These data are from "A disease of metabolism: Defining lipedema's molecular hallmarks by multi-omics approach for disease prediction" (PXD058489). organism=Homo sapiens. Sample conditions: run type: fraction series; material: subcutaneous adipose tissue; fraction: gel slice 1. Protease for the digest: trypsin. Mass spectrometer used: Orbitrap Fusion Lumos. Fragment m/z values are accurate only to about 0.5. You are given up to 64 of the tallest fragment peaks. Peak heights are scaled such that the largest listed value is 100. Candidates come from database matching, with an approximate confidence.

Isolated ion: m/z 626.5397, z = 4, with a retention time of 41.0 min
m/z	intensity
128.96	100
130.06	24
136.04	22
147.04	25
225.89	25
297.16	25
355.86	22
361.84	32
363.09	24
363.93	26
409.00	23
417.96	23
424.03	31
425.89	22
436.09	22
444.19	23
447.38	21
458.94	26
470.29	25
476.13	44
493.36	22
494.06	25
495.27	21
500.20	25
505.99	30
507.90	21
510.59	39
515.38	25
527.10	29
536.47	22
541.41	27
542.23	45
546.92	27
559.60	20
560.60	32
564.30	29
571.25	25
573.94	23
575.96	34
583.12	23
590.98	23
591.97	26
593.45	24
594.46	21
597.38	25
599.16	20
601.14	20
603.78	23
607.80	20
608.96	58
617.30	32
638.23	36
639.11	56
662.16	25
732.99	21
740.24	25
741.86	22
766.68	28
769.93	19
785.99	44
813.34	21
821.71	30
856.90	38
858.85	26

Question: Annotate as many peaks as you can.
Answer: y3 = 361.84, b4 = 417.96, y4-NH3 = 458.94, y4 = 476.13, b5 = 546.92, y5 = 639.11, b6 = 662.16, b7 = 732.99, y6 = 785.99, y14^2 = 821.71

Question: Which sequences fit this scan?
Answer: {"AAM(+15.99)KEDAKPSKDNEDAFYNSQK": "99%"}

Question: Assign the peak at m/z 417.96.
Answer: The peak at m/z 417.96 belongs to b4, i.e. the first 4 residues (AAMK), charge 1+.

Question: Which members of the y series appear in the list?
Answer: y3, y4, y5, y6 and y14.

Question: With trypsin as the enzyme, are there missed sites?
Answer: n = 2; after K4 and K11.

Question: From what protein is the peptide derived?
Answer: TBC1 domain family member 4 (TBC1D4, O60343), residues 180 to 201.